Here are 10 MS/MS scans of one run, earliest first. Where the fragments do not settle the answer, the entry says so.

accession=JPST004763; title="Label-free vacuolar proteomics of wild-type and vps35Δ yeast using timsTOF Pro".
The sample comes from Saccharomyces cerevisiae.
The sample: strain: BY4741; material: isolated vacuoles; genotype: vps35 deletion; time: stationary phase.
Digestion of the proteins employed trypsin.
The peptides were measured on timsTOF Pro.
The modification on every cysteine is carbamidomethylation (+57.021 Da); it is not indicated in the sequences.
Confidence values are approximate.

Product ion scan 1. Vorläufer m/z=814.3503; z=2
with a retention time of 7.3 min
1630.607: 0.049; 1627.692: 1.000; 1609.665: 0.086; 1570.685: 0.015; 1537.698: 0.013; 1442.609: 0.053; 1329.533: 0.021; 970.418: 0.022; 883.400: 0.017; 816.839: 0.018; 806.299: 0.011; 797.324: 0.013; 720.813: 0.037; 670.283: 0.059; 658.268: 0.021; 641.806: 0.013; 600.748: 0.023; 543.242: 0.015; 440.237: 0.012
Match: GQLEDDSNVDDQHR
Estimated confidence: 99%
PTMs: none | Precursor mass error: -0.6 ppm | Share of listed intensity explained: 82% | Source protein: Uncharacterized protein YGR126W (YGR126W, P53274) | Precursor neutral mass: 1626.686 Da
Fragment matches:
1630.607: 0.049 (n/a); 1627.692: 1.000 (precursor); 1609.665: 0.086 (n/a); 1570.685: 0.015 (y13); 1537.698: 0.013 (n/a); 1442.609: 0.053 (y12); 1329.533: 0.021 (y11); 970.418: 0.022 (n/a); 883.400: 0.017 (y7); 816.839: 0.018 (n/a); 806.299: 0.011 (n/a); 797.324: 0.013 (n/a); 720.813: 0.037 (n/a); 670.283: 0.059 (y5); 658.268: 0.021 (b6); 641.806: 0.013 (n/a); 600.748: 0.023 (y10++); 543.242: 0.015 (b5); 440.237: 0.012 (y3)

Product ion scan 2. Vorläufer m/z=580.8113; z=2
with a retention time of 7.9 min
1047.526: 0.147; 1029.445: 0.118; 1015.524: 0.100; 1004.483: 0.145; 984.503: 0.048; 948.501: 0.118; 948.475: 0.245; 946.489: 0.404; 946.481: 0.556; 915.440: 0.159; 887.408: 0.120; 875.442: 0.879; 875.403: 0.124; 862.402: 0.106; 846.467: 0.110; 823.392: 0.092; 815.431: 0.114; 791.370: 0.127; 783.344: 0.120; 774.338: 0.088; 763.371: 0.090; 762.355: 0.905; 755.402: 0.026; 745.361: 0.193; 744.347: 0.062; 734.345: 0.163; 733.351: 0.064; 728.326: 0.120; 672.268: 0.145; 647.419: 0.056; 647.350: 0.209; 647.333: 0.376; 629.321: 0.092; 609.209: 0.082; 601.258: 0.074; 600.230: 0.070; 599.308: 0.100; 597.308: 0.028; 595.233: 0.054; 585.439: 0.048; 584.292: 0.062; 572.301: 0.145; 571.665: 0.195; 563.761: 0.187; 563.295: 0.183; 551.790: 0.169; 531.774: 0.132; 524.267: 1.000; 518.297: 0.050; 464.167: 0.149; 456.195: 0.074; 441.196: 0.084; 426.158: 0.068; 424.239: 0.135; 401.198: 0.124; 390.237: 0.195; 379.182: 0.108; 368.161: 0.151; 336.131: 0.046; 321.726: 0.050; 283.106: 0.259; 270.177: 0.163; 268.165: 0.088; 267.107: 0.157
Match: ITALDEQDKK
Estimated confidence: 99%
PTMs: none | Precursor mass error: -0.4 ppm | Share of listed intensity explained: 43% | Source protein: Presequence protease, mitochondrial (CYM1, P32898) | Precursor neutral mass: 1159.608 Da
Fragment matches:
1047.526: 0.147 (y9); 1029.445: 0.118 (n/a); 1015.524: 0.100 (n/a); 1004.483: 0.145 (n/a); 984.503: 0.048 (n/a); 948.501: 0.118 (n/a); 948.475: 0.245 (n/a); 946.489: 0.404 (n/a); 946.481: 0.556 (y8); 915.440: 0.159 (n/a); 887.408: 0.120 (n/a); 875.442: 0.879 (y7); 875.403: 0.124 (n/a); 862.402: 0.106 (n/a); 846.467: 0.110 (n/a); 823.392: 0.092 (n/a); 815.431: 0.114 (n/a); 791.370: 0.127 (n/a); 783.344: 0.120 (n/a); 774.338: 0.088 (n/a); 763.371: 0.090 (n/a); 762.355: 0.905 (y6); 755.402: 0.026 (n/a); 745.361: 0.193 (n/a); 744.347: 0.062 (y6-H2O); 734.345: 0.163 (n/a); 733.351: 0.064 (n/a); 728.326: 0.120 (n/a); 672.268: 0.145 (n/a); 647.419: 0.056 (n/a); 647.350: 0.209 (n/a); 647.333: 0.376 (y5); 629.321: 0.092 (y5-H2O); 609.209: 0.082 (n/a); 601.258: 0.074 (n/a); 600.230: 0.070 (n/a); 599.308: 0.100 (n/a); 597.308: 0.028 (n/a); 595.233: 0.054 (n/a); 585.439: 0.048 (n/a); 584.292: 0.062 (n/a); 572.301: 0.145 (precursor-NH3++); 571.665: 0.195 (n/a); 563.761: 0.187 (n/a); 563.295: 0.183 (n/a); 551.790: 0.169 (n/a); 531.774: 0.132 (n/a); 524.267: 1.000 (y9++); 518.297: 0.050 (y4); 464.167: 0.149 (n/a); 456.195: 0.074 (n/a); 441.196: 0.084 (n/a); 426.158: 0.068 (n/a); 424.239: 0.135 (n/a); 401.198: 0.124 (internal-TALD); 390.237: 0.195 (y3); 379.182: 0.108 (n/a); 368.161: 0.151 (n/a); 336.131: 0.046 (n/a); 321.726: 0.050 (n/a); 283.106: 0.259 (n/a); 270.177: 0.163 (n/a); 268.165: 0.088 (b3-H2O); 267.107: 0.157 (n/a)

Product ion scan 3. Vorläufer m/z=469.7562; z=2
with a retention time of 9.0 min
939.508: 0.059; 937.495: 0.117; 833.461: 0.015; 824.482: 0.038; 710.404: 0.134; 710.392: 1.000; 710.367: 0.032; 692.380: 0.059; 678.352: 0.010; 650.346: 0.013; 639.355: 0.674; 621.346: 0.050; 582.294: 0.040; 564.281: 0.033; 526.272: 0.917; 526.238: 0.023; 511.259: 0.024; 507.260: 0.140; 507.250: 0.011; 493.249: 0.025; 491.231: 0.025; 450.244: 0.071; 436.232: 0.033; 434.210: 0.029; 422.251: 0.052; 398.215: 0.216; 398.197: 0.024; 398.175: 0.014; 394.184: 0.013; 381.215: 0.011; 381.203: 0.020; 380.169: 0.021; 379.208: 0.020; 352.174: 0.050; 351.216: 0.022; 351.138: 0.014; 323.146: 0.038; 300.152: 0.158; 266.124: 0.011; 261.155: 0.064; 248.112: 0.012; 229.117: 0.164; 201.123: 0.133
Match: DLAIGAHGGK
Estimated confidence: 99%
PTMs: none | Precursor mass error: -0.3 ppm | Share of listed intensity explained: 74% | Source protein: ARS-binding factor 1 (ABF1, P14164) | Precursor neutral mass: 937.498 Da
Fragment matches:
939.508: 0.059 (n/a); 937.495: 0.117 (n/a); 833.461: 0.015 (n/a); 824.482: 0.038 (n/a); 710.404: 0.134 (n/a); 710.392: 1.000 (y8); 710.367: 0.032 (n/a); 692.380: 0.059 (n/a); 678.352: 0.010 (b7); 650.346: 0.013 (n/a); 639.355: 0.674 (y7); 621.346: 0.050 (n/a); 582.294: 0.040 (n/a); 564.281: 0.033 (n/a); 526.272: 0.917 (y6); 526.238: 0.023 (n/a); 511.259: 0.024 (n/a); 507.260: 0.140 (n/a); 507.250: 0.011 (n/a); 493.249: 0.025 (n/a); 491.231: 0.025 (n/a); 450.244: 0.071 (n/a); 436.232: 0.033 (n/a); 434.210: 0.029 (n/a); 422.251: 0.052 (n/a); 398.215: 0.216 (y4); 398.197: 0.024 (n/a); 398.175: 0.014 (n/a); 394.184: 0.013 (n/a); 381.215: 0.011 (n/a); 381.203: 0.020 (n/a); 380.169: 0.021 (n/a); 379.208: 0.020 (internal-IGAH); 352.174: 0.050 (n/a); 351.216: 0.022 (n/a); 351.138: 0.014 (n/a); 323.146: 0.038 (internal-GAHG); 300.152: 0.158 (b3); 266.124: 0.011 (internal-GAH); 261.155: 0.064 (y3); 248.112: 0.012 (n/a); 229.117: 0.164 (b2); 201.123: 0.133 (a2)

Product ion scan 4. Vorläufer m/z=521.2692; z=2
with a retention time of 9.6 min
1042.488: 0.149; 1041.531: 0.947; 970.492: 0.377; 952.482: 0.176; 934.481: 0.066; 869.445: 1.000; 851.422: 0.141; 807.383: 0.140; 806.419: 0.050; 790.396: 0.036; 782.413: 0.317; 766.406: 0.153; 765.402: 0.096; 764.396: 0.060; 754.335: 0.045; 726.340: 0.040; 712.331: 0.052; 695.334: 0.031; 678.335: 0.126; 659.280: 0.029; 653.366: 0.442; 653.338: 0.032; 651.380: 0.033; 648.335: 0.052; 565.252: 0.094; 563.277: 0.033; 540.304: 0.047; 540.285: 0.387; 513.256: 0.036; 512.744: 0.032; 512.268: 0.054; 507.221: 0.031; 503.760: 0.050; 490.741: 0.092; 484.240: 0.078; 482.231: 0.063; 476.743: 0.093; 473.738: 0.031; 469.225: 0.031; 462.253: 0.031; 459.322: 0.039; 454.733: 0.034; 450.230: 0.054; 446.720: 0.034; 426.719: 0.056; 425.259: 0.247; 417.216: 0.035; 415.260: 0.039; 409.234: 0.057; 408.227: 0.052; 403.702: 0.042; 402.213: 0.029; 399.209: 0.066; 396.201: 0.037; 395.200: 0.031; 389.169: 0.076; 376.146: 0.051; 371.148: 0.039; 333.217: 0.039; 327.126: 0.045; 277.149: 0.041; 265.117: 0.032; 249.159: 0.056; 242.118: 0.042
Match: ATSELDHLR
Estimated confidence: 99%
PTMs: none | Precursor mass error: -1.2 ppm | Share of listed intensity explained: 62% | Source protein: Vacuolar-sorting protein BRO1 (BRO1, P48582) | Precursor neutral mass: 1040.524 Da
Fragment matches:
1042.488: 0.149 (n/a); 1041.531: 0.947 (precursor); 970.492: 0.377 (y8); 952.482: 0.176 (y8-H2O); 934.481: 0.066 (n/a); 869.445: 1.000 (y7); 851.422: 0.141 (n/a); 807.383: 0.140 (n/a); 806.419: 0.050 (n/a); 790.396: 0.036 (n/a); 782.413: 0.317 (y6); 766.406: 0.153 (n/a); 765.402: 0.096 (n/a); 764.396: 0.060 (y6-H2O); 754.335: 0.045 (b7); 726.340: 0.040 (a7); 712.331: 0.052 (n/a); 695.334: 0.031 (n/a); 678.335: 0.126 (n/a); 659.280: 0.029 (n/a); 653.366: 0.442 (y5); 653.338: 0.032 (n/a); 651.380: 0.033 (n/a); 648.335: 0.052 (n/a); 565.252: 0.094 (n/a); 563.277: 0.033 (n/a); 540.304: 0.047 (n/a); 540.285: 0.387 (y4); 513.256: 0.036 (n/a); 512.744: 0.032 (n/a); 512.268: 0.054 (precursor-H2O++); 507.221: 0.031 (n/a); 503.760: 0.050 (n/a); 490.741: 0.092 (n/a); 484.240: 0.078 (b5-H2O); 482.231: 0.063 (n/a); 476.743: 0.093 (y8-H2O++); 473.738: 0.031 (n/a); 469.225: 0.031 (n/a); 462.253: 0.031 (n/a); 459.322: 0.039 (n/a); 454.733: 0.034 (n/a); 450.230: 0.054 (n/a); 446.720: 0.034 (n/a); 426.719: 0.056 (y7-NH3++); 425.259: 0.247 (y3); 417.216: 0.035 (n/a); 415.260: 0.039 (n/a); 409.234: 0.057 (n/a); 408.227: 0.052 (n/a); 403.702: 0.042 (n/a); 402.213: 0.029 (n/a); 399.209: 0.066 (n/a); 396.201: 0.037 (n/a); 395.200: 0.031 (n/a); 389.169: 0.076 (b4); 376.146: 0.051 (n/a); 371.148: 0.039 (n/a); 333.217: 0.039 (n/a); 327.126: 0.045 (n/a); 277.149: 0.041 (n/a); 265.117: 0.032 (n/a); 249.159: 0.056 (n/a); 242.118: 0.042 (n/a)
Likely also present: AYELDTSSR (2+, m/z 521.25): y4 450.230, y5 565.252, y6 678.335, y7 807.383

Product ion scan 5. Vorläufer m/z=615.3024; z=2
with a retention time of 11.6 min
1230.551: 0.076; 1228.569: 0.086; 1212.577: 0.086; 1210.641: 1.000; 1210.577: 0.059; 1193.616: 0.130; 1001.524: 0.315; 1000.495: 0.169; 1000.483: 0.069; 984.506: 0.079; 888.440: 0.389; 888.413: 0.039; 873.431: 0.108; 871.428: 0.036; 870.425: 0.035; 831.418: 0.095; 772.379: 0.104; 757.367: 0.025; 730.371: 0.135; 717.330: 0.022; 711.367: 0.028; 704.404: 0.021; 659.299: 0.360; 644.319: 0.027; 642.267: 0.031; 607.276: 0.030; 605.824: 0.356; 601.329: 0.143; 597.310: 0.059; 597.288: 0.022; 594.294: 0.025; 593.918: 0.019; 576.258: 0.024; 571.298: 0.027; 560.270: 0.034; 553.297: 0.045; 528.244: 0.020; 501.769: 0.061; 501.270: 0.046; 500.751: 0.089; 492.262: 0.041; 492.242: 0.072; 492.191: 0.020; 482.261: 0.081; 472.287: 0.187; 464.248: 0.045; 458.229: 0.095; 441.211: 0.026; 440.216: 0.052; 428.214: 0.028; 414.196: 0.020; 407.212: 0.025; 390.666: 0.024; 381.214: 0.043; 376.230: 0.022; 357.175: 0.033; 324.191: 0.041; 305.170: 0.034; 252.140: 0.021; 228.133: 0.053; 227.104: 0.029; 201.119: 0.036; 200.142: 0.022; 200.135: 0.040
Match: DIQTIPEEER
Estimated confidence: 90%
PTMs: none | Precursor mass error: -2.7 ppm | Share of listed intensity explained: 17% | Source protein: Phosphate metabolism protein 7 (PHM7, Q12252) | Precursor neutral mass: 1228.590 Da
Fragment matches:
1230.551: 0.076 (n/a); 1228.569: 0.086 (n/a); 1212.577: 0.086 (n/a); 1210.641: 1.000 (n/a); 1210.577: 0.059 (n/a); 1193.616: 0.130 (n/a); 1001.524: 0.315 (n/a); 1000.495: 0.169 (n/a); 1000.483: 0.069 (n/a); 984.506: 0.079 (n/a); 888.440: 0.389 (n/a); 888.413: 0.039 (n/a); 873.431: 0.108 (y7); 871.428: 0.036 (n/a); 870.425: 0.035 (n/a); 831.418: 0.095 (n/a); 772.379: 0.104 (y6); 757.367: 0.025 (n/a); 730.371: 0.135 (n/a); 717.330: 0.022 (n/a); 711.367: 0.028 (n/a); 704.404: 0.021 (n/a); 659.299: 0.360 (y5); 644.319: 0.027 (n/a); 642.267: 0.031 (y5-NH3); 607.276: 0.030 (n/a); 605.824: 0.356 (n/a); 601.329: 0.143 (n/a); 597.310: 0.059 (n/a); 597.288: 0.022 (n/a); 594.294: 0.025 (n/a); 593.918: 0.019 (n/a); 576.258: 0.024 (n/a); 571.298: 0.027 (b5); 560.270: 0.034 (n/a); 553.297: 0.045 (b5-H2O); 528.244: 0.020 (n/a); 501.769: 0.061 (n/a); 501.270: 0.046 (n/a); 500.751: 0.089 (n/a); 492.262: 0.041 (n/a); 492.242: 0.072 (y8-H2O++); 492.191: 0.020 (n/a); 482.261: 0.081 (n/a); 472.287: 0.187 (n/a); 464.248: 0.045 (n/a); 458.229: 0.095 (b4); 441.211: 0.026 (n/a); 440.216: 0.052 (b4-H2O); 428.214: 0.028 (y7-H2O++); 414.196: 0.020 (n/a); 407.212: 0.025 (n/a); 390.666: 0.024 (n/a); 381.214: 0.043 (n/a); 376.230: 0.022 (n/a); 357.175: 0.033 (b3); 324.191: 0.041 (n/a); 305.170: 0.034 (n/a); 252.140: 0.021 (n/a); 228.133: 0.053 (n/a); 227.104: 0.029 (n/a); 201.119: 0.036 (n/a); 200.142: 0.022 (n/a); 200.135: 0.040 (n/a)

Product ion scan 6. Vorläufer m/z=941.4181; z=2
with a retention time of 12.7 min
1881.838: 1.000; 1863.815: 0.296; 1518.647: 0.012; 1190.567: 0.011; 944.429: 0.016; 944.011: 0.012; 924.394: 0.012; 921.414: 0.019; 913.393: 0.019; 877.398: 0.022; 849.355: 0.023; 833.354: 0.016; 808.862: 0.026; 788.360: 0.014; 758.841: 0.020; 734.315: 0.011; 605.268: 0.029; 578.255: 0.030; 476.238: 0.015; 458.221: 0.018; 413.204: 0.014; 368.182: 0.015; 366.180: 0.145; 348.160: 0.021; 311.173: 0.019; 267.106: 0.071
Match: EHVPDDINLDEEEEAK
Estimated confidence: 90%
PTMs: none | Precursor mass error: -3.2 ppm | Share of listed intensity explained: 75% | Source protein: Mitochondrial distribution and morphology protein 38 (MDM38, Q08179) | Precursor neutral mass: 1880.822 Da
Fragment matches:
1881.838: 1.000 (precursor); 1863.815: 0.296 (n/a); 1518.647: 0.012 (b13-NH3); 1190.567: 0.011 (n/a); 944.429: 0.016 (y8-H2O); 944.011: 0.012 (n/a); 924.394: 0.012 (n/a); 921.414: 0.019 (n/a); 913.393: 0.019 (n/a); 877.398: 0.022 (n/a); 849.355: 0.023 (y7); 833.354: 0.016 (n/a); 808.862: 0.026 (n/a); 788.360: 0.014 (b7-H2O); 758.841: 0.020 (y13++); 734.315: 0.011 (y6); 605.268: 0.029 (y5); 578.255: 0.030 (b5); 476.238: 0.015 (y4); 458.221: 0.018 (y4-H2O); 413.204: 0.014 (n/a); 368.182: 0.015 (n/a); 366.180: 0.145 (b3); 348.160: 0.021 (b3-H2O); 311.173: 0.019 (n/a); 267.106: 0.071 (b2)

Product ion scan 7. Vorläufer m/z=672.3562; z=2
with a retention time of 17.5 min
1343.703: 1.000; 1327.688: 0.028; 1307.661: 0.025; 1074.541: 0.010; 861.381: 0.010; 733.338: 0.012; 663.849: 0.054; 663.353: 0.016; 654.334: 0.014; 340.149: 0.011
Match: QRWDIEEVIR
Estimated confidence: 60%
Other contenders: something unlisted [40%]
Precursor neutral mass: 1342.698 Da
Fragment matches:
1343.703: 1.000 (precursor); 1327.688: 0.028 (n/a); 1307.661: 0.025 (n/a); 1074.541: 0.010 (n/a); 861.381: 0.010 (n/a); 733.338: 0.012 (n/a); 663.849: 0.054 (precursor-NH3++); 663.353: 0.016 (precursor-H2O++); 654.334: 0.014 (n/a); 340.149: 0.011 (n/a)

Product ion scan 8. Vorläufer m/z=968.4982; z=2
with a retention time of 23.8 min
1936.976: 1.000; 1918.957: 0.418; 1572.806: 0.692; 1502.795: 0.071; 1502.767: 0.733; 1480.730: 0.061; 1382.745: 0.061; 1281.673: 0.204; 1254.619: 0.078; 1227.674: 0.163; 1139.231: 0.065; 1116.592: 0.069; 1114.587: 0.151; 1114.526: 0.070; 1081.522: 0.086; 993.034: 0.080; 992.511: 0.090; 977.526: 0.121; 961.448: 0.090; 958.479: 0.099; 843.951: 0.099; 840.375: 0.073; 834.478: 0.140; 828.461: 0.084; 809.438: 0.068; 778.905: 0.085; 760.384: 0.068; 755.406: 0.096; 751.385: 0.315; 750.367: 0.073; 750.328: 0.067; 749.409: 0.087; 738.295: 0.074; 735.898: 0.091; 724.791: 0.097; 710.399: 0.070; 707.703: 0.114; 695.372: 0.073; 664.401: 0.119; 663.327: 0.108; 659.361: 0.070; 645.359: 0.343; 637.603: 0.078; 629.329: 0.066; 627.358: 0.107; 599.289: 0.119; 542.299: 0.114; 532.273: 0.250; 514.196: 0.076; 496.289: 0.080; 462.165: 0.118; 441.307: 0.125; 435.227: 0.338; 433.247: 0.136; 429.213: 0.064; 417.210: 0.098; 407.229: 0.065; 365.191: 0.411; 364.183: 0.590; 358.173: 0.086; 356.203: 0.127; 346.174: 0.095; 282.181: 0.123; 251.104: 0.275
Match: SYLAPIMSIPLNDCTLK
Estimated confidence: 90%
PTMs: only the fixed ones | Precursor mass error: -1.4 ppm | Share of listed intensity explained: 33% | Source protein: Activator of SKN7 protein 10 (ASK10, P48361) | Precursor neutral mass: 1934.982 Da
Fragment matches:
1936.976: 1.000 (n/a); 1918.957: 0.418 (n/a); 1572.806: 0.692 (y14); 1502.795: 0.071 (n/a); 1502.767: 0.733 (n/a); 1480.730: 0.061 (n/a); 1382.745: 0.061 (n/a); 1281.673: 0.204 (n/a); 1254.619: 0.078 (n/a); 1227.674: 0.163 (n/a); 1139.231: 0.065 (n/a); 1116.592: 0.069 (n/a); 1114.587: 0.151 (n/a); 1114.526: 0.070 (n/a); 1081.522: 0.086 (n/a); 993.034: 0.080 (n/a); 992.511: 0.090 (n/a); 977.526: 0.121 (n/a); 961.448: 0.090 (n/a); 958.479: 0.099 (n/a); 843.951: 0.099 (n/a); 840.375: 0.073 (n/a); 834.478: 0.140 (n/a); 828.461: 0.084 (n/a); 809.438: 0.068 (n/a); 778.905: 0.085 (n/a); 760.384: 0.068 (n/a); 755.406: 0.096 (n/a); 751.385: 0.315 (y13++); 750.367: 0.073 (n/a); 750.328: 0.067 (n/a); 749.409: 0.087 (n/a); 738.295: 0.074 (n/a); 735.898: 0.091 (n/a); 724.791: 0.097 (n/a); 710.399: 0.070 (n/a); 707.703: 0.114 (n/a); 695.372: 0.073 (n/a); 664.401: 0.119 (n/a); 663.327: 0.108 (n/a); 659.361: 0.070 (n/a); 645.359: 0.343 (b6); 637.603: 0.078 (n/a); 629.329: 0.066 (n/a); 627.358: 0.107 (b6-H2O); 599.289: 0.119 (n/a); 542.299: 0.114 (internal-PIMSI); 532.273: 0.250 (b5); 514.196: 0.076 (n/a); 496.289: 0.080 (n/a); 462.165: 0.118 (n/a); 441.307: 0.125 (n/a); 435.227: 0.338 (b4); 433.247: 0.136 (n/a); 429.213: 0.064 (internal-PIMS); 417.210: 0.098 (b4-H2O); 407.229: 0.065 (a4); 365.191: 0.411 (n/a); 364.183: 0.590 (b3); 358.173: 0.086 (n/a); 356.203: 0.127 (n/a); 346.174: 0.095 (b3-H2O); 282.181: 0.123 (internal-LAP); 251.104: 0.275 (b2)

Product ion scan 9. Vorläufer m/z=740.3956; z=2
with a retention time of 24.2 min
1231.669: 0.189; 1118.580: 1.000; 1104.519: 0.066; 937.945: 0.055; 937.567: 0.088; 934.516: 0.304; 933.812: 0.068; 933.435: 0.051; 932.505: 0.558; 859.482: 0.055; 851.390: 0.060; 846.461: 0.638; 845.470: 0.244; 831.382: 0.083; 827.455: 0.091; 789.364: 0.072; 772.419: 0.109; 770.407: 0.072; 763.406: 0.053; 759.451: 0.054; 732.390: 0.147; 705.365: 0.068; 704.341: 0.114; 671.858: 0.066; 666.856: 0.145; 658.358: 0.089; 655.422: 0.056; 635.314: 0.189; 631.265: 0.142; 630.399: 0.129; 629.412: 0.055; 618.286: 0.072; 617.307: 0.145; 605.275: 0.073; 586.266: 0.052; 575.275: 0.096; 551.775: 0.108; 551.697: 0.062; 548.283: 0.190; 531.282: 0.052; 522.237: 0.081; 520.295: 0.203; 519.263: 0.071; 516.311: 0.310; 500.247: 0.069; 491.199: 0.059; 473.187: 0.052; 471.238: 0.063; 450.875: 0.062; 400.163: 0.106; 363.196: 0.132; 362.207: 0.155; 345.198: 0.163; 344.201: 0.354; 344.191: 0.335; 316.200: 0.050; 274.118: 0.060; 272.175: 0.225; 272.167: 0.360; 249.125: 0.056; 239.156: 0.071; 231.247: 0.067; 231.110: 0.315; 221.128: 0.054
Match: FTIWSSEIDLIR
Estimated confidence: 99%
PTMs: none | Precursor mass error: -0.2 ppm | Share of listed intensity explained: 46% | Source protein: U1 SNP1-associating protein 1 (USA1, Q03714) | Precursor neutral mass: 1478.777 Da
Fragment matches:
1231.669: 0.189 (y10); 1118.580: 1.000 (y9); 1104.519: 0.066 (n/a); 937.945: 0.055 (n/a); 937.567: 0.088 (n/a); 934.516: 0.304 (n/a); 933.812: 0.068 (n/a); 933.435: 0.051 (n/a); 932.505: 0.558 (y8); 859.482: 0.055 (n/a); 851.390: 0.060 (b7); 846.461: 0.638 (n/a); 845.470: 0.244 (y7); 831.382: 0.083 (n/a); 827.455: 0.091 (y7-H2O); 789.364: 0.072 (n/a); 772.419: 0.109 (n/a); 770.407: 0.072 (n/a); 763.406: 0.053 (n/a); 759.451: 0.054 (n/a); 732.390: 0.147 (n/a); 705.365: 0.068 (n/a); 704.341: 0.114 (b6-H2O); 671.858: 0.066 (n/a); 666.856: 0.145 (y11++); 658.358: 0.089 (y11-NH3++); 655.422: 0.056 (n/a); 635.314: 0.189 (b5); 631.265: 0.142 (n/a); 630.399: 0.129 (n/a); 629.412: 0.055 (n/a); 618.286: 0.072 (n/a); 617.307: 0.145 (b5-H2O); 605.275: 0.073 (n/a); 586.266: 0.052 (n/a); 575.275: 0.096 (n/a); 551.775: 0.108 (n/a); 551.697: 0.062 (n/a); 548.283: 0.190 (b4); 531.282: 0.052 (n/a); 522.237: 0.081 (n/a); 520.295: 0.203 (n/a); 519.263: 0.071 (n/a); 516.311: 0.310 (y4); 500.247: 0.069 (n/a); 491.199: 0.059 (n/a); 473.187: 0.052 (n/a); 471.238: 0.063 (n/a); 450.875: 0.062 (n/a); 400.163: 0.106 (n/a); 363.196: 0.132 (n/a); 362.207: 0.155 (b3); 345.198: 0.163 (n/a); 344.201: 0.354 (b3-H2O); 344.191: 0.335 (n/a); 316.200: 0.050 (n/a); 274.118: 0.060 (internal-WS); 272.175: 0.225 (n/a); 272.167: 0.360 (n/a); 249.125: 0.056 (b2); 239.156: 0.071 (n/a); 231.247: 0.067 (n/a); 231.110: 0.315 (b2-H2O); 221.128: 0.054 (a2)

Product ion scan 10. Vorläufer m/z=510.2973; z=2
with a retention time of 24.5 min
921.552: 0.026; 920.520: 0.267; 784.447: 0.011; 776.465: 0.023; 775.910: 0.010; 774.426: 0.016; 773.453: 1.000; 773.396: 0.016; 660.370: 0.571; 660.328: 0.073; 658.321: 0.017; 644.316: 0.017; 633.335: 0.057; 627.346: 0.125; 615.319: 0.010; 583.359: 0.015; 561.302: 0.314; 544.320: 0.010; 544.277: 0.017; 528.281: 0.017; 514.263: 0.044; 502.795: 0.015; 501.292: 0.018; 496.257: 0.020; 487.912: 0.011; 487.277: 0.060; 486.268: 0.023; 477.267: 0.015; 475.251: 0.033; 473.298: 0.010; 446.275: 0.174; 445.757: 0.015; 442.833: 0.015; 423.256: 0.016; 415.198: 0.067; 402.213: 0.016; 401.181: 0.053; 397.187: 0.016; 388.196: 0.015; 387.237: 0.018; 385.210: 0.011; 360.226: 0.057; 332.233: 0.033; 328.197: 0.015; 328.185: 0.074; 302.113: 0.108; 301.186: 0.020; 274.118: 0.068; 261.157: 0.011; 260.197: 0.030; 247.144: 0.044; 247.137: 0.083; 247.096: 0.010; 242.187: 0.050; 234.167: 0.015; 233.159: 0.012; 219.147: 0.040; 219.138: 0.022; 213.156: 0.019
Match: VFLVDWLK
Estimated confidence: 99%
PTMs: none | Precursor mass error: -5.0 ppm | Share of listed intensity explained: 77% | Source protein: Vacuole morphology and inheritance protein 14 (VAC14, Q06708) | Precursor neutral mass: 1018.580 Da
Fragment matches:
921.552: 0.026 (n/a); 920.520: 0.267 (y7); 784.447: 0.011 (n/a); 776.465: 0.023 (n/a); 775.910: 0.010 (n/a); 774.426: 0.016 (n/a); 773.453: 1.000 (y6); 773.396: 0.016 (n/a); 660.370: 0.571 (y5); 660.328: 0.073 (n/a); 658.321: 0.017 (n/a); 644.316: 0.017 (n/a); 633.335: 0.057 (n/a); 627.346: 0.125 (n/a); 615.319: 0.010 (n/a); 583.359: 0.015 (n/a); 561.302: 0.314 (y4); 544.320: 0.010 (n/a); 544.277: 0.017 (y4-NH3); 528.281: 0.017 (n/a); 514.263: 0.044 (internal-LVDW); 502.795: 0.015 (n/a); 501.292: 0.018 (precursor-H2O++); 496.257: 0.020 (n/a); 487.912: 0.011 (n/a); 487.277: 0.060 (n/a); 486.268: 0.023 (n/a); 477.267: 0.015 (n/a); 475.251: 0.033 (internal-FLVD); 473.298: 0.010 (n/a); 446.275: 0.174 (y3); 445.757: 0.015 (n/a); 442.833: 0.015 (n/a); 423.256: 0.016 (n/a); 415.198: 0.067 (internal-DWL); 402.213: 0.016 (n/a); 401.181: 0.053 (internal-VDW); 397.187: 0.016 (n/a); 388.196: 0.015 (n/a); 387.237: 0.018 (n/a); 385.210: 0.011 (n/a); 360.226: 0.057 (b3); 332.233: 0.033 (a3); 328.197: 0.015 (n/a); 328.185: 0.074 (internal-LVD); 302.113: 0.108 (internal-DW); 301.186: 0.020 (n/a); 274.118: 0.068 (internal-DW-CO); 261.157: 0.011 (internal-FL); 260.197: 0.030 (y2); 247.144: 0.044 (b2); 247.137: 0.083 (n/a); 247.096: 0.010 (n/a); 242.187: 0.050 (y2-H2O); 234.167: 0.015 (n/a); 233.159: 0.012 (n/a); 219.147: 0.040 (a2); 219.138: 0.022 (n/a); 213.156: 0.019 (n/a)